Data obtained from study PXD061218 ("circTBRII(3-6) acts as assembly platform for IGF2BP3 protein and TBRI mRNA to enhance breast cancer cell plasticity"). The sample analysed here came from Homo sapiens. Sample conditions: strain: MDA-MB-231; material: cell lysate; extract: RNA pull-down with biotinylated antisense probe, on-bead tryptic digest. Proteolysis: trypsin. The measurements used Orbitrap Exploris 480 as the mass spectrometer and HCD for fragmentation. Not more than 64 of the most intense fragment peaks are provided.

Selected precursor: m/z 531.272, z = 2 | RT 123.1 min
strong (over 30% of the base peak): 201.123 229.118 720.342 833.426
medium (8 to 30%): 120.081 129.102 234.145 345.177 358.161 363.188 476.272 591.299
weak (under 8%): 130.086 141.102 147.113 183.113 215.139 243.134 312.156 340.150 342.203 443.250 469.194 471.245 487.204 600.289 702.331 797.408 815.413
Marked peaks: y1 +K = 147.11, y2 +S = 234.15, y3 +E = 363.19, y4 +I = 476.27, y5 +D = 591.30, y6 +E = 720.34, y7 +L = 833.43, b2 +DL = 229.12, b3 +L = 342.20, b4 +E = 471.25, y1-H2O = 129.10, y1-NH3 = 130.09, y3-H2O = 345.18, y6-H2O = 702.33, y7-H2O = 815.41, a2 = 201.12, a4 = 443.25, int. LE-CO = 215.14, int. LE = 243.13, int. LED-H2O = 340.15, int. LED = 358.16, int. EDIE = 487.20
Likeliest peptide: DLLEDIESK
Estimated confidence: very strong, 99%
Elemental formula: C45H76N10O19
Calculated monoisotopic mass: 1060.5288 Da
Bonds covered: 7 of 8
Neutral mass: 1060.529 Da
Order taken from the database: D1-L2